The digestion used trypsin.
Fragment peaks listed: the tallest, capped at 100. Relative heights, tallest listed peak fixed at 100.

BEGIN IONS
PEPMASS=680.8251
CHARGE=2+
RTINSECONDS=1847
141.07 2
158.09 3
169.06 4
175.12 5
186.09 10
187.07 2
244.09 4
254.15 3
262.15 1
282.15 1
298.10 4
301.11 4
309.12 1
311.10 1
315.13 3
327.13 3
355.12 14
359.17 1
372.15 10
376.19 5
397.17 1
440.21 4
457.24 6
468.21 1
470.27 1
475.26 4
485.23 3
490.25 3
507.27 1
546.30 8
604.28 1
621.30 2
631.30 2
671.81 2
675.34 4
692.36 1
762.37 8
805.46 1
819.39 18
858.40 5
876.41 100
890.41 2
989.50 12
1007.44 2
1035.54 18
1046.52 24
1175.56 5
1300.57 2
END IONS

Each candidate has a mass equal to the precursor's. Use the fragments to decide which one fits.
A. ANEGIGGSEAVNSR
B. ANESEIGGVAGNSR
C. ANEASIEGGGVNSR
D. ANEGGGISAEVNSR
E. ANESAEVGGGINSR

Option A, ANEGIGGSEAVNSR. Matches (b and y ions) = 16 for A, 7 for B, 8 for C, 12 for D and 8 for E.

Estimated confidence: confident
Fragment assignments:
y1+ 175.12
y2+ 262.15
y3+ 376.19
y4+ 475.26
y5+ 546.30
y6+ 675.34
y7+ 762.37
y8+ 819.39
y9+ 876.41
y10+ 989.50
y11+ 1046.52
y12+ 1175.56
b2+ 186.09
b3+ 315.13
b4+ 372.15
b5+ 485.23
y3-NH3+ 359.17
y9-H2O+ 858.40
b2-NH3+ 169.06
b3-NH3+ 298.10
b4-NH3+ 355.12
b5-NH3+ 468.21
a2+ 158.09
a5+ 457.24
internal-EG 187.07
internal-NE 244.09
internal-NEG 301.11